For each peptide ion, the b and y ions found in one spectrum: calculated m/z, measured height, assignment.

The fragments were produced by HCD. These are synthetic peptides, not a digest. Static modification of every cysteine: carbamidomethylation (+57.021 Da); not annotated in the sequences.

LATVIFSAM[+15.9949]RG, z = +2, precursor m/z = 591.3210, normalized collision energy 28
185.128; 23.0 <b_2>
232.140; 3.0 <y_2>
286.176; 24.0 <b_3>
379.176; 4.0 <y_3>
385.245; 25.0 <b_4>
399.202; 7.0 <y_7 2+>
448.737; 2.0 <y_8 2+>
450.213; 12.0 <y_4>
498.329; 8.0 <b_5>
499.260; 3.0 <y_9 2+>
537.245; 38.0 <y_5>
645.397; 2.0 <b_6>
684.313; 100.0 <y_6>
797.397; 85.0 <y_7>
896.466; 18.0 <y_8>
997.514; 19.0 <y_9>
1068.551; 6.0 <y_10>

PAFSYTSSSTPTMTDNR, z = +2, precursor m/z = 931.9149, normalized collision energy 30
169.097; 99.0 <b_2>
175.119; 10.0 <y_1>
289.162; 89.0 <y_2>
316.166; 45.0 <b_3>
403.198; 33.0 <b_4>
404.189; 11.0 <y_3>
505.237; 20.0 <y_4>
566.261; 12.0 <b_5>
636.277; 10.0 <y_5>
649.288; 12.0 <y_12 2+>
667.309; 9.0 <b_6>
737.325; 8.0 <y_6>
754.341; 2.0 <b_7>
834.377; 100.0 <y_7>
935.425; 24.0 <y_8>
1022.457; 45.0 <y_9>
1109.489; 48.0 <y_10>
1196.521; 79.0 <y_11>
1297.569; 78.0 <y_12>
1460.632; 30.0 <y_13>
1547.664; 28.0 <y_14>
1694.733; 7.0 <y_15>

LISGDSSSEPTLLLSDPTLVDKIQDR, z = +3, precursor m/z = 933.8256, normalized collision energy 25
175.119; 4.0 <y_1>
227.175; 36.0 <b_2>
314.207; 6.7 <b_3>
486.256; 5.3 <b_5>
573.288; 4.0 <b_6>
592.835; 10.7 <y_10 2+>
650.349; 2.7 <y_11 2+>
659.383; 2.7 <y_5>
660.320; 2.7 <b_7>
693.865; 5.3 <y_12 2+>
750.407; 6.7 <y_13 2+>
774.410; 2.7 <y_6>
806.949; 6.7 <y_14 2+>
863.491; 1.3 <y_15 2+>
873.479; 2.7 <y_7>
876.395; 4.0 <b_9>
914.015; 1.3 <y_16 2+>
962.541; 61.3 <y_17 2+>
1027.062; 10.7 <y_18 2+>
1070.578; 25.3 <y_19 2+>
1074.495; 2.7 <b_11>
1114.094; 20.0 <y_20 2+>
1157.610; 21.3 <y_21 2+>
1184.663; 14.7 <y_10>
1187.579; 4.0 <b_12>
1215.124; 9.3 <y_22 2+>
1243.635; 18.7 <y_23 2+>
1287.151; 100.0 <y_24 2+>
1299.690; 2.7 <y_11>
1300.663; 2.7 <b_13>
1343.693; 1.3 <y_25 2+>
1386.722; 4.0 <y_12>
1499.806; 2.7 <y_13>
1500.779; 1.3 <b_15>

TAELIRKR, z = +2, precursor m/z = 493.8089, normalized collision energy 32
173.092; 35.0 <b_2>
175.119; 100.0 <y_1>
302.135; 24.0 <b_3>
303.214; 10.0 <y_2>
343.245; 30.0 <y_5 2+>
407.767; 12.0 <y_6 2+>
415.219; 10.0 <b_4>
443.285; 15.0 <y_7 2+>
459.315; 6.0 <y_3>
572.399; 7.0 <y_4>
684.404; 9.0 <b_6>
685.483; 7.0 <y_5>
812.499; 47.0 <b_7>
814.526; 7.0 <y_6>

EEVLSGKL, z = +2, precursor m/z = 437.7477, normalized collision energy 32
132.102; 4.0 <y_1>
259.092; 37.0 <b_2>
259.171; 3.0 <y_5 2+>
260.197; 27.0 <y_2>
317.218; 34.0 <y_3>
358.161; 4.0 <b_3>
404.250; 100.0 <y_4>
517.334; 59.0 <y_5>
616.403; 25.0 <y_6>
745.445; 2.0 <y_7>

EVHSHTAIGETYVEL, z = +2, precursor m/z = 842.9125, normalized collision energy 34
132.102; 20.3 <y_1>
229.118; 51.6 <b_2>
261.145; 15.6 <y_2>
366.177; 20.3 <b_3>
381.680; 20.3 <b_7 2+>
438.222; 23.4 <b_8 2+>
453.209; 12.5 <b_4>
466.733; 21.9 <b_9 2+>
531.254; 64.1 <b_10 2+>
581.778; 65.6 <b_11 2+>
590.268; 28.1 <b_5>
691.316; 28.1 <b_6>
762.353; 68.8 <b_7>
875.437; 100.0 <b_8>
932.458; 23.4 <b_9>
1061.501; 46.9 <b_10>
1162.549; 42.2 <b_11>
1325.612; 12.5 <b_12>
1424.680; 12.5 <b_13>

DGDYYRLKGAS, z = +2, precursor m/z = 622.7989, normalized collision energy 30
106.050; 12.0 <y_1>
173.056; 30.0 <b_2>
177.087; 12.0 <y_2>
288.083; 71.0 <b_3>
362.203; 27.0 <y_4>
451.146; 11.0 <b_4>
479.261; 63.0 <y_8 2+>
534.759; 49.0 <b_9 2+>
536.775; 35.0 <y_9 2+>
565.285; 100.0 <y_10 2+>
570.278; 58.0 <b_10 2+>
631.389; 29.0 <y_6>
770.310; 20.0 <b_6>
794.452; 47.0 <y_7>
883.394; 28.0 <b_7>
957.515; 23.0 <y_8>
1011.489; 50.0 <b_8>

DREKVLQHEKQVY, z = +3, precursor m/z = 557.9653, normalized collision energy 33
182.081; 100.0 <y_1>
272.135; 7.0 <b_2>
281.150; 29.0 <y_2>
314.674; 8.0 <b_5 2+>
371.216; 9.0 <b_6 2+>
401.178; 4.0 <b_3>
402.206; 7.0 <y_6 2+>
435.246; 3.0 <b_7 2+>
466.235; 5.0 <y_7 2+>
503.775; 33.0 <b_8 2+>
529.273; 15.0 <b_4>
537.303; 19.0 <y_4>
568.296; 45.0 <b_9 2+>
628.341; 14.0 <b_5>
632.344; 75.0 <b_10 2+>
666.346; 7.0 <y_5>
696.373; 79.0 <b_11 2+>
741.425; 10.0 <b_6>
745.907; 38.0 <b_12 2+>
803.405; 15.0 <y_6>
869.484; 13.0 <b_7>

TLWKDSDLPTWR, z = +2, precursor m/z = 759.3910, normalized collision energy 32
175.119; 11.0 <y_1>
215.139; 16.0 <b_2>
361.198; 3.0 <y_2>
401.218; 6.0 <b_3>
462.246; 3.0 <y_3>
559.299; 68.0 <y_4>
644.340; 9.0 <b_5>
652.325; 36.0 <y_10 2+>
672.383; 63.0 <y_5>
708.867; 4.0 <y_11 2+>
731.372; 3.0 <b_6>
787.410; 11.0 <y_6>
846.399; 6.0 <b_7>
874.442; 37.0 <y_7>
959.483; 3.0 <b_8>
989.469; 100.0 <y_8>
1117.564; 50.0 <y_9>
1303.643; 23.0 <y_10>

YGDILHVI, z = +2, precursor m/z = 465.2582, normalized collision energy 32
132.102; 27.0 <y_1>
221.092; 49.0 <b_2>
336.119; 56.0 <b_3>
350.177; 15.0 <b_6 2+>
368.229; 100.0 <y_3>
449.203; 10.0 <b_4>
481.313; 29.0 <y_4>
562.287; 10.0 <b_5>
594.397; 19.0 <y_5>
699.346; 15.0 <b_6>
709.424; 17.0 <y_6>
766.446; 53.0 <y_7>